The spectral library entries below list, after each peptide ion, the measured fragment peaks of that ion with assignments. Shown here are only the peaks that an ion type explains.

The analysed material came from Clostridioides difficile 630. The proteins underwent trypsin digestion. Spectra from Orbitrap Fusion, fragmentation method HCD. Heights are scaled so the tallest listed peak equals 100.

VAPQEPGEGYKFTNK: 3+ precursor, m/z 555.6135
147.113,16 y1
171.113,31 b2
187.071,8 internal GE
198.124,24 internal PQ-28
226.119,100 internal PQ
230.113,13 internal QE-28
240.098,10 internal QE-18
258.109,19 internal QE
261.156,18 y2
284.124,12 internal EPG
355.161,78 internal PQE
362.203,20 y3
429.230,14 y7^2+
498.912,52 y13^3+
562.275,11 y10-17^2+
570.788,69 y10^2+
626.304,40 y11-18^2+
632.302,13 internal PGEGYK
635.307,9 y11^2+
637.367,25 y5
690.332,15 y12-18^2+
690.831,27 y12-17^2+
747.866,12 y13^2+
800.430,8 y6
857.451,27 y7
1043.515,15 y9
1123.541,12 y10-17
1140.569,74 y10
1269.615,10 y11
Assignment confidence: 99%